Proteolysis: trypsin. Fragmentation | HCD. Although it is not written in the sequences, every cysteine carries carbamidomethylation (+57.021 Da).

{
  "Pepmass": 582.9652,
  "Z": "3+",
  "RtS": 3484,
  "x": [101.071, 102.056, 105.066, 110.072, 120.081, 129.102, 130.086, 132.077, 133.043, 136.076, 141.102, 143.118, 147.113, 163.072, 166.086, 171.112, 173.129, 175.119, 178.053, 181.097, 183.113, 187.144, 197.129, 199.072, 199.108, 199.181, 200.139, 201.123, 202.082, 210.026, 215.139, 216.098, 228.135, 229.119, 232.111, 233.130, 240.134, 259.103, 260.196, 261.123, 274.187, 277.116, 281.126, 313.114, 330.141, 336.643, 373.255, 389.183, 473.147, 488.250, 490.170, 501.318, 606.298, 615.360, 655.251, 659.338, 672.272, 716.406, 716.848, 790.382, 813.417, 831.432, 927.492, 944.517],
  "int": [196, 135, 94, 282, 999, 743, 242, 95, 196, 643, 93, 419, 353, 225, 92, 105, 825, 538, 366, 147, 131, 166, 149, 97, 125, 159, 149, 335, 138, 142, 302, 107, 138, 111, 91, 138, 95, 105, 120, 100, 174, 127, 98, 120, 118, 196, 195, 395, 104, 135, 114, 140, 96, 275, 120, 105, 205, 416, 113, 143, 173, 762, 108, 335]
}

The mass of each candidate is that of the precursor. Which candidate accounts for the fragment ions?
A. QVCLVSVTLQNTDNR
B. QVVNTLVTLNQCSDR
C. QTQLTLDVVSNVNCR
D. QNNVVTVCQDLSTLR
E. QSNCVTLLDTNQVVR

E, sequence QSNCVTLLDTNQVVR. b and y ions matched in the spectrum: 2 for A, 2 for B, 1 for C, 1 for D and 11 for E.

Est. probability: 99%
Peak identities: y1 at 175.119; y2 at 274.187; y3 at 373.255; y4 at 501.318; y5 at 615.360; y6 at 716.406; y7 at 831.432; y8 at 944.517; b2 at 216.098; b3 at 330.141; b4 at 490.170; y7-H2O at 813.417; y8-NH3 at 927.492; b2-NH3 at 199.072; b3-NH3 at 313.114; b4-NH3 at 473.147; b6-H2O at 672.272; a1 at 101.071; Imm-C(cam) at 133.043